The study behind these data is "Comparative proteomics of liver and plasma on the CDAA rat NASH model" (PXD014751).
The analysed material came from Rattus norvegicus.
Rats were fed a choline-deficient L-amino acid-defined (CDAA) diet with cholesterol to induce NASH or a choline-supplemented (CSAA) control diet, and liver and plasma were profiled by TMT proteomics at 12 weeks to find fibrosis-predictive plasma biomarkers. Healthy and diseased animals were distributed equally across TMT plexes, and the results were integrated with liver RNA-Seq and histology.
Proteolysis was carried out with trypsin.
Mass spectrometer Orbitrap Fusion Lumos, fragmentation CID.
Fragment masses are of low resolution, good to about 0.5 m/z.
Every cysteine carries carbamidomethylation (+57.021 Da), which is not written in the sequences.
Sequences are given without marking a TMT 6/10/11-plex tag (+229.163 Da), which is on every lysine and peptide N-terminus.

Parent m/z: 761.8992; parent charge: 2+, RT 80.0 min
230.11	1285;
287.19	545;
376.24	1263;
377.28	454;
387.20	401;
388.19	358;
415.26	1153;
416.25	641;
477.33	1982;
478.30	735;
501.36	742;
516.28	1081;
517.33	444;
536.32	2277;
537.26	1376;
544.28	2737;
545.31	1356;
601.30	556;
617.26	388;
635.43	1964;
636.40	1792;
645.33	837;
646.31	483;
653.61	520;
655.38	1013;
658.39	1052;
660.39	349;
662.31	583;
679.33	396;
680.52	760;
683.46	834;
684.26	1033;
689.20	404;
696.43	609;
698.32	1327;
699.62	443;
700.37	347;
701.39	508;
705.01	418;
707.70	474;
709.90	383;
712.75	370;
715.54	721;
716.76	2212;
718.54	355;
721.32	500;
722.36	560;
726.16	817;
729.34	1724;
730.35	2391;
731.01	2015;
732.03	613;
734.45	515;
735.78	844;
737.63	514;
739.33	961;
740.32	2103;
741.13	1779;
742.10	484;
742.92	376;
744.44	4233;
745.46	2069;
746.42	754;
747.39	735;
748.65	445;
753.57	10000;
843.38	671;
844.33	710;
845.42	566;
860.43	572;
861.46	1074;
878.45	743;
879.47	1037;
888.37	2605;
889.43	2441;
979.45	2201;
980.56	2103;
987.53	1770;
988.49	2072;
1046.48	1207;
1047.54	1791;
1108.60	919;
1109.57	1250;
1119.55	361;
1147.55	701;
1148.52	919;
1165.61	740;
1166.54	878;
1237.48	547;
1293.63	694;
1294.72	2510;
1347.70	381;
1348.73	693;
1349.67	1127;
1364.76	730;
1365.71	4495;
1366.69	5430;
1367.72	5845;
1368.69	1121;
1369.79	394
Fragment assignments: [(376.24, "y1"), (536.32, "y2"), (635.43, "y3"), (878.45, "y5"), (979.45, "y6"), (1108.60, "y7"), (287.19, "b1"), (415.26, "b2"), (544.28, "b3"), (645.33, "b4"), (888.37, "b6"), (987.53, "b7"), (1147.55, "b8"), (861.46, "y5-NH3"), (387.20, "a2"), (516.28, "a3"), (1119.55, "a8"), (377.28, "y1 iso1")]
Candidate sequences:
  GQETNEVCK, 99%
Modified residues: only the fixed ones | Monoisotopic mass: 1521.7863 Da | Precursor error: -1.6 ppm | Cleavages seen: 7 of 8 | Protein's organism: Rattus norvegicus | Precursor neutral mass: 1521.784 Da